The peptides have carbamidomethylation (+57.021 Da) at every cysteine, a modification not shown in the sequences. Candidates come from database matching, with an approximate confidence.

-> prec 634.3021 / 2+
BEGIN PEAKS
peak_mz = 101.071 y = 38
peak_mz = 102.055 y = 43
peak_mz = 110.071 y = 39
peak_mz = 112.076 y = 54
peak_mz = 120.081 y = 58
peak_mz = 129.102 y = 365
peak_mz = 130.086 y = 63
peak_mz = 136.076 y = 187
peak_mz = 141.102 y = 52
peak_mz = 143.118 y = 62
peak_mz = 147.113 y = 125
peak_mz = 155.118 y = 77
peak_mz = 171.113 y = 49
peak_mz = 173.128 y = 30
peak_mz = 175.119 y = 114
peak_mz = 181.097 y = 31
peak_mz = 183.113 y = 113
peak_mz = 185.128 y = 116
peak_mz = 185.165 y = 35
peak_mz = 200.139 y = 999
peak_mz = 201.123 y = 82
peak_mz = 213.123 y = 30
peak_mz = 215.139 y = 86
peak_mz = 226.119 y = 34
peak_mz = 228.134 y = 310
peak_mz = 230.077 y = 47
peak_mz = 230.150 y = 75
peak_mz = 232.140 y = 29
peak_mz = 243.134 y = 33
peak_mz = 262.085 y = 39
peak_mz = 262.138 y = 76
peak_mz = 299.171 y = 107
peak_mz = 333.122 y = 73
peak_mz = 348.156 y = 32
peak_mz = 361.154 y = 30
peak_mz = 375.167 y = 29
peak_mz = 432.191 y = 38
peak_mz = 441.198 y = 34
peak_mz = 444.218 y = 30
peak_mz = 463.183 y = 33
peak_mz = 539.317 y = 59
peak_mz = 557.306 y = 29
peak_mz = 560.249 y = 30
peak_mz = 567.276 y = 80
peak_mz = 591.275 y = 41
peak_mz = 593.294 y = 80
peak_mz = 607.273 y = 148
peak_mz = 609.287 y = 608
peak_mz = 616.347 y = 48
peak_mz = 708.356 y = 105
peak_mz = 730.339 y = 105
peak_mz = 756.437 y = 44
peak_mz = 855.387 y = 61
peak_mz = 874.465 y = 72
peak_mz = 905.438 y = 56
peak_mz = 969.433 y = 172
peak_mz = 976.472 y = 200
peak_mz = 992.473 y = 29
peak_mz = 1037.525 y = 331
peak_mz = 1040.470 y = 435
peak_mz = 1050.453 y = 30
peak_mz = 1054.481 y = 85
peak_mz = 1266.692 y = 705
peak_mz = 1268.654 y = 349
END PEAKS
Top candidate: NIANM[Oxidation]VP[Oxidation]AYDK - 50%
Measured neutral mass: 1266.590 Da
Assigned peaks: y1 = 147.11 | y2 = 262.14 | y5 = 609.29 | y6 = 708.36 | y7 = 855.39 | y8 = 969.43 | y9 = 1040.47 | b2 = 228.13 | b3 = 299.17 | b5 = 560.25 | y1-H2O = 129.10 | y1-NH3 = 130.09 | y5-H2O = 591.28 | y8-CH4SO = 905.44 | y9-CH4SO = 976.47 | a2 = 200.14 | int(IA) = 185.13 | int(VP[Oxidation]) = 213.12 | int(NM[Oxidation]) = 262.09 | int(ANM[Oxidation]) = 333.12 | int(P[Oxidation]AY) = 348.16 | int(NM[Oxidation]V) = 361.15 | int(ANM[Oxidation]V) = 432.19 | int(P[Oxidation]AYD) = 463.18 | imm(Y) = 136.08

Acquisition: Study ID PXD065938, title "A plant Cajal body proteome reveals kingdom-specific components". Material from Nicotiana benthamiana was analysed. The sample: material: leaf nuclear fractions and isolated Cajal bodies; extract: fluorescence-activated sorted nuclei and particles, crosslink reversed; method: label-free, Orbitrap Exploris 480, top20 HCD; pooled peak list. Proteins were proteolysed with trypsin. Note that fragments of known charge are reported as if singly charged.